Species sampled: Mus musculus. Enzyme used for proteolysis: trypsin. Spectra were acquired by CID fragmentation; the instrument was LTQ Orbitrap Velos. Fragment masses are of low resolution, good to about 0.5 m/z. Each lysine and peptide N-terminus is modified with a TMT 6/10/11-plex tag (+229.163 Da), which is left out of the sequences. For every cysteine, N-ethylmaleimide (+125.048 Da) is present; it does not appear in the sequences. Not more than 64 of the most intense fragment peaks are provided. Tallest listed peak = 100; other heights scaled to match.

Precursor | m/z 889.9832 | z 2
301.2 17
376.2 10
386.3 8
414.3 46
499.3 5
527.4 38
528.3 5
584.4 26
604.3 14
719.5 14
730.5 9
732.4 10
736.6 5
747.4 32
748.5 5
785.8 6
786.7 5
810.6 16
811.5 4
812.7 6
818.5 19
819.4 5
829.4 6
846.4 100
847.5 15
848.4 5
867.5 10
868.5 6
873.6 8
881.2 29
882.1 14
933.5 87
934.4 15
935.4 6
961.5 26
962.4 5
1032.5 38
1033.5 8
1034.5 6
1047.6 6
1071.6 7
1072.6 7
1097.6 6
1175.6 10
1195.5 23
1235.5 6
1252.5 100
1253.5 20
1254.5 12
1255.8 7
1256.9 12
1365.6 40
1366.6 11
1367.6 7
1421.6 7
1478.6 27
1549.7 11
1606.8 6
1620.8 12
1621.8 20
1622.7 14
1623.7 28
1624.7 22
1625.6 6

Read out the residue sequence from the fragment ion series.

A neutral mass of 1777.952 Da follows from the precursor at m/z 889.9832 with charge 2+.

y ladder as read from the C-terminus, with water plus a proton (19.018) as the base:
y1 376.2: +357.2 = K(+229.16)
y2 604.3: +228.1 = C(+125.05)
y3 732.4: +128.1 = Q
y4 846.4: +114.0 = N
y5 961.5: +115.1 = D
y6 1032.5: +71.0 = A
y7 1195.5: +163.0 = Y
y8 1252.5: +57.0 = G
y9 1365.6: +113.1 = L/I
y10 1478.6: +113.0 = L/I
Subtract the last y ion from the whole peptide (MH+): 300.4 = A with the terminal +229.16

Beginning at a proton (1.007), read the b ions from the N-terminus:
b1 301.2: +300.2 = A with the terminal +229.16
b2 414.3: +113.1 = L/I
b3 527.4: +113.1 = L/I
b4 584.4: +57.0 = G
b5 747.4: +163.0 = Y
b6 818.5: +71.1 = A
b7 933.5: +115.0 = D
b8 1047.6: +114.1 = N
b9 1175.6: +128.0 = Q
(MH+ - H2O) less the final b ion: 585.3 = a gap, perhaps C(+125.05) + K(+229.16)

ALLGYADNQCK matches; calculated mass 1777.944 Da. Note that the steps do not separate L from I.

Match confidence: high
Fragment assignments:
376.2  y1 +K
604.3  y2 +C
732.4  y3 +Q
846.4  y4 +N
961.5  y5 +D
1032.5  y6 +A
1195.5  y7 +Y
1252.5  y8 +G
1365.6  y9 +L
1478.6  y10 +L
301.2  b1 +A
414.3  b2 +L
527.4  b3 +L
584.4  b4 +G
747.4  b5 +Y
818.5  b6 +A
933.5  b7 +D
1047.6  b8 +N
1175.6  b9 +Q
829.4  y4-17
1235.5  y8-17
386.3  a2
499.3  a3
719.5  a5
881.2  precursor-18^2
528.3  b3 13C
748.5  b5 13C
819.4  b6 13C
847.5  y4 13C
934.4  b7 13C
962.4  y5 13C
1033.5  y6 13C
1253.5  y8 13C
1366.6  y9 13C